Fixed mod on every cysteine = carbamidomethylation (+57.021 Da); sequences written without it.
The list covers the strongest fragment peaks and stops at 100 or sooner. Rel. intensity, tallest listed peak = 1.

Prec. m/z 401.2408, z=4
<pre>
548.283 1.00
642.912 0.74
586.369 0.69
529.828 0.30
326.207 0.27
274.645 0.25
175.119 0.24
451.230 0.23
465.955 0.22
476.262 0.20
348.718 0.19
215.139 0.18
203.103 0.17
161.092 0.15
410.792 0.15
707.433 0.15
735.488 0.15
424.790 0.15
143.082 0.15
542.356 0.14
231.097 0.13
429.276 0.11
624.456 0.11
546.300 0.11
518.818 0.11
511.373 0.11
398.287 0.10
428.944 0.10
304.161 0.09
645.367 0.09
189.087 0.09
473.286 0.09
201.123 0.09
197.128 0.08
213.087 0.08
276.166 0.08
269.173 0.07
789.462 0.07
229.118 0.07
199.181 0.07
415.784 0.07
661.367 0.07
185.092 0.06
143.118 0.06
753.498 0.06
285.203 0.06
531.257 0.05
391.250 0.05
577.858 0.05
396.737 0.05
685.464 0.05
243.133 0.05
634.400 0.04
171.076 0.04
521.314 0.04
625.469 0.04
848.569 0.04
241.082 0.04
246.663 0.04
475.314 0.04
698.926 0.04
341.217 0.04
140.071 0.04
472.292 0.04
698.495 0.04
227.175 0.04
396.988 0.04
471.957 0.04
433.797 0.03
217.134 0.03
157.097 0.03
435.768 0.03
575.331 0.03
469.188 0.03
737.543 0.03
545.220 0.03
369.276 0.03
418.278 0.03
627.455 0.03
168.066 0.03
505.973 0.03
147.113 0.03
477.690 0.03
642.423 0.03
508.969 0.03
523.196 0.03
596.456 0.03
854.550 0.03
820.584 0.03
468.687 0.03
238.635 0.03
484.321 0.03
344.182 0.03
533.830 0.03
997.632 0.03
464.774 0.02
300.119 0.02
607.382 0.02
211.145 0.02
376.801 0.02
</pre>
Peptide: STELLIRKLPFQ[Deamidated]R
Est. probability: 99%
Also possible: none
Formula: C73H124N20O20 | Precursor error: +2.5 ppm | Cleavages seen: 11 of 12 | Observed mass: 1600.934 Da
Annotation: {"548.283": "y4", "642.912": "y10 2+", "586.369": "y9 2+", "529.828": "y8 2+", "274.645": "y4 2+", "175.119": "y1", "451.230": "y3", "215.139": "internal EL-CO", "203.103": "internal TE-CO", "161.092": "a2", "707.433": "y11 2+", "231.097": "internal TE", "429.276": "y10 3+ isotope", "511.373": "internal LIRK", "398.287": "internal IRK", "428.944": "y10 3+", "304.161": "y2", "189.087": "b2", "473.286": "y7 2+", "213.087": "internal TE-H2O", "789.462": "y6", "199.181": "internal LL-CO", "661.367": "y5", "285.203": "internal RK", "531.257": "y4-NH3", "391.250": "y9 3+", "577.858": "y9-NH3 2+", "396.737": "parent-H2O 4+", "243.133": "internal EL", "634.400": "y10-NH3 2+", "171.076": "b2-H2O", "521.314": "y8-NH3 2+", "698.926": "y11-NH3 2+", "472.292": "y11 3+ isotope", "227.175": "internal LL", "396.988": "parent-H2O 4+ isotope", "471.957": "y11 3+", "344.182": "internal TEL", "464.774": "y7-NH3 2+", "300.119": "b3-H2O", "211.145": "internal LP"}

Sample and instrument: Species of origin: Homo sapiens. Conditions of this sample: strain: NB4; material: cells; medium: RPMI-1640; method: label-free nanoLC-MS/MS, Q Exactive, Top10 HCD. Digestion of the proteins employed trypsin. Fragmentation was done with HCD.